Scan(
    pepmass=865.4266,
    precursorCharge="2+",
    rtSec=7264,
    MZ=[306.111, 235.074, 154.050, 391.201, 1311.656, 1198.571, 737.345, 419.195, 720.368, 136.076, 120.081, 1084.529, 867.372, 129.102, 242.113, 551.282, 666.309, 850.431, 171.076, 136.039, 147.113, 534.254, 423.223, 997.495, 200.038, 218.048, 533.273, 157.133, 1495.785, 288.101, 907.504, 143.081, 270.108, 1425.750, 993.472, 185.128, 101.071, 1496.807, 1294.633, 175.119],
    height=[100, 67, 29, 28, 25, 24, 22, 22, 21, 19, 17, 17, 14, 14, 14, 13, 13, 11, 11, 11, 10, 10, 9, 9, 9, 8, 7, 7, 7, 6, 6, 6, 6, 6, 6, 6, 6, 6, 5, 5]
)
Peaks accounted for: {"306.111": "b3", "235.074": "b2", "391.201": "a4", "1311.656": "y11", "1198.571": "y10", "737.345": "y6", "419.195": "b4", "120.081": "immonium F", "1084.529": "y9", "129.102": "y1-H2O", "242.113": "b3-CH4SO", "551.282": "y4", "666.309": "y5", "850.431": "y7", "171.076": "b2-CH4SO", "147.113": "y1", "534.254": "y4-NH3", "423.223": "y3", "997.495": "y8", "533.273": "y4-H2O", "157.133": "internal-AI-CO", "1495.785": "y13", "288.101": "b3-H2O", "185.128": "internal-AI", "101.071": "immonium Q", "1294.633": "y11-NH3"}
Putative peptide: SM[Oxidation]AILNSFIADQFEK (confidence 99%)
Calculated monoisotopic mass: 1728.8393 Da
Matched intensity: 76%
Bond coverage: 12 of 14
Neutral mass: 1728.839 Da

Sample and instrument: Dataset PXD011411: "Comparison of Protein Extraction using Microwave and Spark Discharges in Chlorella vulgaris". The origin of the sample is Chlorella vulgaris. Enzyme: trypsin. Instrument: Q Exactive; fragmentation: HCD.